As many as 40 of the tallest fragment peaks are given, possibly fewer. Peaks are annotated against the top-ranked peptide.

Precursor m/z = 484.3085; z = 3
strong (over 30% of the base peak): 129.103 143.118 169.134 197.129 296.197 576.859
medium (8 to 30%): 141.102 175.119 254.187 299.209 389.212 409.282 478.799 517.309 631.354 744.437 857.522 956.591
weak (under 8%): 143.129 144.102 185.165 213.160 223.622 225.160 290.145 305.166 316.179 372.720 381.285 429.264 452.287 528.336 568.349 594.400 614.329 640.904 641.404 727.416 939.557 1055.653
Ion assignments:
y1 +R 175.119
y2 +D 290.145
y3 +V 389.212
y4 +K 517.309
y5 +N 631.354
y5++ 316.179
y6 +I 744.437
y6++ 372.720
y7 +I 857.522
y7++ 429.264
y8 +V 956.591
y8++ 478.799
y9 +V 1055.653
y9++ 528.336
y10++ +P 576.859
y11++ +K 640.904
b2 +[+57.0215]-IK 299.209
b5 +PVV 594.400
y5-NH3 614.329
y6-NH3 727.416
y8-NH3 939.557
y10-NH3++ 568.349
b2-H2O++ 141.102
a1 143.118
internal-PV-CO 169.134
internal-VI-CO 185.165
internal-PV 197.129
internal-VI 213.160
internal-PVV 296.197
internal-PVVI 409.282
Rank 1: [+57.0215]-IKPVVIINKVDR, 0.85; else none of these, 0.15
Modifications: carbamidomethylation on the N-terminus | Monoisotopic mass: 1449.9031 Da | Share of listed intensity explained: 87% | Cleavages seen: 11 of 11 | Organism: Verticillium dahliae | Measured neutral mass: 1449.904 Da | Residues whose order the peaks leave open: none

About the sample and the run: The sample was prepared from Verticillium dahliae JR2. The sample: strain: JR2; material: mycelium; medium: simulated xylem medium (liquid); time: 2 days. The digestion used trypsin. Fragment spectra were generated by HCD and measured on Q Exactive HF.